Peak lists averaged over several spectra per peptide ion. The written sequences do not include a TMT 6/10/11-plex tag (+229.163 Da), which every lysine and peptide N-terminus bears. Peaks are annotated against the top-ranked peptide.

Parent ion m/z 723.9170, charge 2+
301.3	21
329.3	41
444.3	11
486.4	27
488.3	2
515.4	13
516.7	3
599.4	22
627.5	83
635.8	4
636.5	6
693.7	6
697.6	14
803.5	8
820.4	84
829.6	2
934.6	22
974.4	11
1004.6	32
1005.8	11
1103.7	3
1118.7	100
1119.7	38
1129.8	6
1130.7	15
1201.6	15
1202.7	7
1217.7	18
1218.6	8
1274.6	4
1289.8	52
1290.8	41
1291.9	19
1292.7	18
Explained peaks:
636.5 y6
820.4 y8 +SP
1004.6 y10 +AI
1118.7 y11 +N
329.3 b1 +V
627.5 b4 +NAI
1130.7 b9
1201.6 b10 +A
697.6 b5-NH3
301.3 a1
486.4 a3
599.4 a4
1119.7 y11 iso1
1202.7 b10 iso1
Putative peptide: VNAISPYGVAAR
Match confidence: 99%
Mods: only the fixed ones | Formula: C62[13C]4H108N17[15N]O18 | Intensity explained: 66% | Cleavages seen: 6 of 11

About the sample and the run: The sample is from Zea mays. Note that fragmentation was by CID. Expect fragment mass errors of up to 0.5 m/z.